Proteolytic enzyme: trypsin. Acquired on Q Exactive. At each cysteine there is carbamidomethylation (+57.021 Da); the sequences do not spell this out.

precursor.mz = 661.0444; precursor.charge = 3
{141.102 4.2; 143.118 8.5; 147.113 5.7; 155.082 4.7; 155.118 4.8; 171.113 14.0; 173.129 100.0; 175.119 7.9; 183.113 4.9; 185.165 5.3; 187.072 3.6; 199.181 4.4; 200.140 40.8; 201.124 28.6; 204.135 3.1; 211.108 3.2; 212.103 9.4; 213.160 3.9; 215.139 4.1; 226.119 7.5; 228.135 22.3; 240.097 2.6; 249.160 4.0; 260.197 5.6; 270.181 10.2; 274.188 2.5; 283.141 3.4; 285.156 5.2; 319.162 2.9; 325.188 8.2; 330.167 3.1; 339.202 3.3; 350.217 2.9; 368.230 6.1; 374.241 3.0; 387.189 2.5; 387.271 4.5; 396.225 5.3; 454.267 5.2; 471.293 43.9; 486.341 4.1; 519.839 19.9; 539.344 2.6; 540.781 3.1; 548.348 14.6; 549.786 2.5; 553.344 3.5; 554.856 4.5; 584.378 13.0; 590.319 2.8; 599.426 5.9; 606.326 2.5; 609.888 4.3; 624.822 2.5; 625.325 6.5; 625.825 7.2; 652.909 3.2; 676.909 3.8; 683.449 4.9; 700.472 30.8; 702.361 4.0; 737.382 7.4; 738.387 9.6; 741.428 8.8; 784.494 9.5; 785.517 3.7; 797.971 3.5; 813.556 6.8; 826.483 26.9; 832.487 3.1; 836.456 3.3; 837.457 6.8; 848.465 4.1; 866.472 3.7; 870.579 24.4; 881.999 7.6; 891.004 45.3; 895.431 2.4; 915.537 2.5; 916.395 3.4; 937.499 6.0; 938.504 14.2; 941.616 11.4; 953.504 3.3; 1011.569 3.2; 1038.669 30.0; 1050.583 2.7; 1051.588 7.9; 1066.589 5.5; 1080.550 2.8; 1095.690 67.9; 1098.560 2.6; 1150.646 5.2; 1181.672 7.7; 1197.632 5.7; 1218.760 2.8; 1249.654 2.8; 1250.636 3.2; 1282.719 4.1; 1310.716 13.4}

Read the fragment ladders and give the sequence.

For precursor m/z 661.0444 and charge 3+: neutral mass 1980.111 Da.

The y ladder begins at 19.018 (water plus a proton) and is read from the C-terminus:
y1 147.113: +128.095 = K
y2 260.197: +113.084 = L/I
y3 374.241: +114.044 = N
y4 471.293: +97.052 = P
y5 584.378: +113.085 = L/I
y6 683.449: +99.071 = V
y7 784.494: +101.045 = T
y8 915.537: +131.043 = M
Last y ion to MH+: 1065.58 = a gap, left open

From a start of one proton (1.007), the b ions read from the N-terminal end:
b2 201.124: +200.117 = a gap that may be L/I + S, or T + V (this step gives no order)
b3 330.167: +129.043 = E
b4 387.189: +57.022 = G
b? 953.504: +566.315 = a gap, left open
b? 1066.589: +113.085 = L/I
b? 1197.632: +131.043 = M

The steps fix (200.117 Da)EG(566.315 Da)LMTVLPNLK, where a mass stands for residues that they leave open. Mass does not tell L from I, so L stands for either.

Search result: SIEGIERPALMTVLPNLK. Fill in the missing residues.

200.117 Da is SI, whose residues add up to 200.116.
566.315 Da is IERPA, whose residues add up to 566.318.
Calculated mass 1980.108 Da; observed 1980.111 Da.

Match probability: 0.99
Matched peaks: 147.11 [y1], 173.13 [a2], 183.11 [b2-H2O], 201.12 [b2], 260.20 [y2], 325.19 [int. LPN], 330.17 [b3], 374.24 [y3], 387.19 [b4], 454.27 [y4-NH3], 471.29 [y4], 584.38 [y5], 590.32 [b11-H2O(2+)], 676.91 [y12(2+)], 683.45 [y6], 741.43 [y13(2+)], 784.49 [y7], 797.97 [y14(2+)], 826.48 [y15(2+)], 882.00 [y16-H2O(2+)], 891.00 [y16(2+)], 915.54 [y8], 953.50 [b9], 1066.59 [b10], 1197.63 [b11]
Probably mixed in: NIGPAGITLVIVR/2 at m/z 661.91, with 175.12 [y1], 228.14 [b2], 274.19 [y2], 285.16 [b3], 387.27 [y3], 486.34 [y4], 599.43 [y5], 700.47 [y6], 813.56 [y7], 870.58 [y8], 941.62 [y9], 1038.67 [y10], 1095.69 [y11]